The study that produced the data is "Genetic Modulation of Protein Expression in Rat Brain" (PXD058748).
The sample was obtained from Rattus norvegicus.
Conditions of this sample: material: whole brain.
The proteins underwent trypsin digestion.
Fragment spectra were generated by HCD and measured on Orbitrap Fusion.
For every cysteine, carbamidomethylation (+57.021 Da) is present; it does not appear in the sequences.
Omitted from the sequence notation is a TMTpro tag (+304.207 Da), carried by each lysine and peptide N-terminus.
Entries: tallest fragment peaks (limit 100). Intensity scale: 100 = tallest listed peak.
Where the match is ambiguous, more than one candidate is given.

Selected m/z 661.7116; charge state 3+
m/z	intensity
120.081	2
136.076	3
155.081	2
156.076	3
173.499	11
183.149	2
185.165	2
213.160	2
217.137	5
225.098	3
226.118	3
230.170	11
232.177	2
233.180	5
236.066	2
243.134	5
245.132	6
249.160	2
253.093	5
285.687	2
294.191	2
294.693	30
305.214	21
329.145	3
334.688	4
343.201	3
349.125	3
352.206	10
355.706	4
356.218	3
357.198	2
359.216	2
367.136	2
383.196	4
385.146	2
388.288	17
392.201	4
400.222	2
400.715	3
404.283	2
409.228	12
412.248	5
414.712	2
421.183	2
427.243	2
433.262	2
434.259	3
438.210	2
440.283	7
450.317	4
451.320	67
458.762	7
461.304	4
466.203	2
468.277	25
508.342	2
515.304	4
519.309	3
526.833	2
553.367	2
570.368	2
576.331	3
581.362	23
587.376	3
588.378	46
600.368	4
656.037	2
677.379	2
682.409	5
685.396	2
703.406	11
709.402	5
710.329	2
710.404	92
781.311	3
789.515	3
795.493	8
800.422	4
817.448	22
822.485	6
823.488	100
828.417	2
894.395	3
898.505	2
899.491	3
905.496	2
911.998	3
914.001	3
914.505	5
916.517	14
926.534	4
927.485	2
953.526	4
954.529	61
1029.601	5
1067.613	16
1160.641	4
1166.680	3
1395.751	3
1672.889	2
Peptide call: YLELMIVNDHK
Estimated probability: 99%
PTMs: only the fixed ones
Formula: C78[13C]14H149N17[15N]4O24S
Calculated mass: 1982.1156 Da
Precursor mass error: -1.3 ppm
Bond coverage: 10 of 10
Explained peaks: y1 451.320; y2 588.378; y2++ 294.693; y3 703.406; y3++ 352.206; y4 817.448; y4++ 409.228; y5 916.517; y5++ 458.762; y6 1029.601; y6++ 515.304; y7 1160.641; b1 468.277; b2 581.362; b3 710.404; b4 823.488; b5 954.529; b6 1067.613; b7 1166.680; b9 1395.751; y2-H2O 570.368; y3-H2O 685.396; y3-H2O++ 343.201; y4-NH3 800.422; y4-H2O++ 400.222; y4-NH3++ 400.715; y5-H2O 898.505; y5-NH3 899.491; a1 440.283; a2 553.367; a3 682.409; a4 795.493; a5 926.534; parent-NH3+++ 656.037; internal-IV-CO 185.165; internal-IV 213.160; internal-LM-CO 217.137; internal-DH-CO 225.098; internal-LE 243.134; internal-LM 245.132; internal-DH 253.093; internal-VND 329.145; internal-LEL 356.218; internal-NDH 367.136; internal-VNDH 466.203; Imm-Y 136.076; intact tag 305.214